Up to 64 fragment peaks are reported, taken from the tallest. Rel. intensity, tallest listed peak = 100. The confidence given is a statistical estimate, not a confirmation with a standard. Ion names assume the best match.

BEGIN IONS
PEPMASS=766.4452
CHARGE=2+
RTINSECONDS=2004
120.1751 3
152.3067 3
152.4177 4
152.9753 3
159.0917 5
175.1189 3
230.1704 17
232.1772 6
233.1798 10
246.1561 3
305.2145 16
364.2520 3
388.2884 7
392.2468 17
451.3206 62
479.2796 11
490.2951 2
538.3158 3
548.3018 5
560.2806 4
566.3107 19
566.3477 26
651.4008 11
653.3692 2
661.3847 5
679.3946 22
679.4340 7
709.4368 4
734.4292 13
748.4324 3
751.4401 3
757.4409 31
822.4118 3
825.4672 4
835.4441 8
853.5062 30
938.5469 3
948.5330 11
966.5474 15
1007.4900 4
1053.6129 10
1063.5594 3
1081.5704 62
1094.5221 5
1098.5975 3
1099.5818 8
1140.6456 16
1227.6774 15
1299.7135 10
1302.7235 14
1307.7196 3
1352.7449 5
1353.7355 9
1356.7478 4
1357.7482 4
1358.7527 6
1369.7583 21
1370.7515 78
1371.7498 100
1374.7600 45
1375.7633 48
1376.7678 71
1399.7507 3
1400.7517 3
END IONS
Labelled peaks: 1081.5704 -> b8+, 451.3206 -> y1+, 757.4409 -> prec-H2O++, 566.3477 -> y2+, 679.3946 -> b4+, 566.3107 -> b3+, 392.2468 -> b1+, 1140.6456 -> y8+, 305.2145 -> tag ion, 966.5474 -> b7+, 479.2796 -> b2+, 948.5330 -> b7-H2O+, 651.4008 -> a4+, 1053.6129 -> y7+, 835.4441 -> b6-H2O+, 679.4340 -> y3+, 661.3847 -> b4-H2O+, 548.3018 -> b3-H2O+, 538.3158 -> a3+, 364.2520 -> a1+, 1063.5594 -> b8-H2O+, 938.5469 -> a7+
Possible sequences:
#1 (+304.21)-SSSISSIDK(+304.21) (prob. 0.99)
Monoisotopic mass: 1530.8750 Da
Matched intensity: 38%
Bonds covered: 7 of 8
From protein: Syntaxin-binding protein 5-like (Stxbp5l, Q5DQR4)
Organism: Mus musculus
Observed mass: 1530.876 Da
Order not shown by the fragments: none

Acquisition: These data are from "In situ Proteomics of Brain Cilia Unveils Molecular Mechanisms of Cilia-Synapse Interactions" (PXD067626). The sample was sourced from Mus musculus. Experimental condition: extract: streptavidin-enriched biotinylated proteins; fraction: fraction 6. Proteolytic enzyme: trypsin. Precursor fragmentation: HCD.